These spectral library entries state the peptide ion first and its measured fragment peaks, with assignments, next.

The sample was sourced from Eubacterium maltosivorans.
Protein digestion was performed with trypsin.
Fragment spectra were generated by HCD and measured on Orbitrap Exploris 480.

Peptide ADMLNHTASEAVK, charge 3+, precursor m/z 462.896
104.052 81 imm M
129.103 51 y1-18
141.065 89
147.113 84 y1
159.077 73 a2
183.402 50
187.072 58 b2
247.074 58 internal DM
479.239 62
535.284 100 y10^2
600.805 72 y11^2
604.332 90 y6
658.325 90 y12^2
658.817 57
705.384 79 y7
Estimated confidence: almost certain